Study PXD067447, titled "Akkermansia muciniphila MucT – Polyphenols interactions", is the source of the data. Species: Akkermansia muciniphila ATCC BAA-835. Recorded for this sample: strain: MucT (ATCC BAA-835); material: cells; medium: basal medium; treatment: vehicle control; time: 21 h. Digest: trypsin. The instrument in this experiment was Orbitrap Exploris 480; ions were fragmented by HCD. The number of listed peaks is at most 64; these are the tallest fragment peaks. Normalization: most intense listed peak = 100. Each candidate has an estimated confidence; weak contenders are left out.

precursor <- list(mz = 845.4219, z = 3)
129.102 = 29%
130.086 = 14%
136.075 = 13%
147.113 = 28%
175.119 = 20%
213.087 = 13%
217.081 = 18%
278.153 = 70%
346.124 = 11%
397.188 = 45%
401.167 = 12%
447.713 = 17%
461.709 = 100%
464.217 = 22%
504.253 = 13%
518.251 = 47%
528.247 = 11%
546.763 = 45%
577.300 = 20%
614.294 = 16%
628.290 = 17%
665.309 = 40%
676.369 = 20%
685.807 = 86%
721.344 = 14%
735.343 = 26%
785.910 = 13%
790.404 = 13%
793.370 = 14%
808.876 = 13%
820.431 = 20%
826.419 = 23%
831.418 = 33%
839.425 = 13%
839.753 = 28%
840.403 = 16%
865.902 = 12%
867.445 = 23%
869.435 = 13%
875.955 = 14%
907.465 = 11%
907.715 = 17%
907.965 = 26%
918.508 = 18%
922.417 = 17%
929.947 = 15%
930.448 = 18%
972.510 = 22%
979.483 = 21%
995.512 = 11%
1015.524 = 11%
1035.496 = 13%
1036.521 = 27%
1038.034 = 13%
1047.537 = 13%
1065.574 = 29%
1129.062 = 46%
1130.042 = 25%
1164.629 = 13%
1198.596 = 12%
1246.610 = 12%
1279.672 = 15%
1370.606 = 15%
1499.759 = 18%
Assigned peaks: y1 +K (147.11), y2 +M (278.15), y4 +AD (464.22), y5 +I (577.30), y6 +V (676.37), y8 +NK (918.51), y9 +F (1065.57), y11 +DV (1279.67), y13 +GY (1499.76), b5 (528.25), b6 +H (665.31), b7 +Q (793.37), b7++ (397.19), b8 +E (922.42), b8++ (461.71), b9 +L (1035.50), b9++ (518.25), b10++ +G (546.76), b11++ +Y (628.29), b12 +D (1370.61), b12++ (685.81), b13++ +V (735.34), b14++ +F (808.88), b15++ +N (865.90), b16++ +K (929.95), b17++ +V (979.48), b20++ +IAD (1129.06), y1-H2O (129.10), y1-NH3 (130.09), Imm-Y (136.08), b16++ 13C (930.45)
Candidate sequences:
#1 GRENAHQELGYDVFNKVIADMK [0.99]
Formula: C110H172N32O35S
Calculated mass: 2533.2384 Da
Share of listed intensity explained: 62%
Bond coverage: 16 of 21
Organism: Akkermansia muciniphila
Neutral mass: 2533.244 Da